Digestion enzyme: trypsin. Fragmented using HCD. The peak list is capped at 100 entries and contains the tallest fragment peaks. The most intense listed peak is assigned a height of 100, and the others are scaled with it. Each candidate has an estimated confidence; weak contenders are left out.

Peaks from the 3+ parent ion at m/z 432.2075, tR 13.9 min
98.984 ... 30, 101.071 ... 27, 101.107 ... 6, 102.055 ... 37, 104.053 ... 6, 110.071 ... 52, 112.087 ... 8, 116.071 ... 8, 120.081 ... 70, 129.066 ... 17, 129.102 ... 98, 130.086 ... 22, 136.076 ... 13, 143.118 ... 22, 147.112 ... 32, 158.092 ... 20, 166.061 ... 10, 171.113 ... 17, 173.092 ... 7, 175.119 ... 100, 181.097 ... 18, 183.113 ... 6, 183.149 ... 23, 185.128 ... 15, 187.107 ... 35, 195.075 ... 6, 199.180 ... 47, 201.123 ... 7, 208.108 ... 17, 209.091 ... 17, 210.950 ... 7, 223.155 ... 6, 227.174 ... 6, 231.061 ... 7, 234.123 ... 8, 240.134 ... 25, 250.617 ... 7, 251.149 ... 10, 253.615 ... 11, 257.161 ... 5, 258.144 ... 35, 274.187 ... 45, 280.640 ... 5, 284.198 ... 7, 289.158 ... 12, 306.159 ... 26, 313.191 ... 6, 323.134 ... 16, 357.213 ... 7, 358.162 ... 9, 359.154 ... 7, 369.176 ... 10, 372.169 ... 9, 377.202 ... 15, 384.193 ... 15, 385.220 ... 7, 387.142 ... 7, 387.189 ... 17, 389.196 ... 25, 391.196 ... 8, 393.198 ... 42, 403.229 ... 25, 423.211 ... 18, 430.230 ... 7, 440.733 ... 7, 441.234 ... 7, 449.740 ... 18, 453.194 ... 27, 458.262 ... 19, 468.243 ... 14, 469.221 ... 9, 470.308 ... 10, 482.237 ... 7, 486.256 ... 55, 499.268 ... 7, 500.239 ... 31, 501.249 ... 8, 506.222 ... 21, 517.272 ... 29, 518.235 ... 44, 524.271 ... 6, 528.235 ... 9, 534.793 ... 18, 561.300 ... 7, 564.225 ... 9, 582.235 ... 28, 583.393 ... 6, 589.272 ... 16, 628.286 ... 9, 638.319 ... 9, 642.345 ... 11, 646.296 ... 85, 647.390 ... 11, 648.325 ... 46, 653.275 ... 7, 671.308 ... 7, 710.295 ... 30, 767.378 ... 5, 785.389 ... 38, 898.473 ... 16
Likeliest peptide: KEEVVGAEM(+15.99)MR
Confidence in the match: 0.90
Lower-ranked matches: KEEVVGAEMM(+15.99)R (confidence 0.10)
Too few site-determining ions to place the modification firmly.
Precursor error: -3.9 ppm
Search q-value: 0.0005
Fragment ions under the best match: [(175.119, "y1"), (306.159, "y2"), (453.194, "y3"), (582.235, "y4"), (653.275, "y5"), (710.295, "y6"), (258.144, "b2"), (387.189, "b3"), (486.256, "b4"), (642.345, "b6"), (158.092, "y1-NH3"), (389.196, "y3-CH4SO"), (518.235, "y4-CH4SO"), (564.225, "y4-H2O"), (589.272, "y5-CH4SO"), (646.296, "y6-CH4SO"), (240.134, "b2-H2O"), (369.176, "b3-H2O"), (468.243, "b4-H2O"), (101.107, "a1"), (458.262, "a4"), (358.162, "EEV internal"), (102.055, "Imm-E"), (104.053, "Imm-M"), (112.087, "Imm-R-NH3")]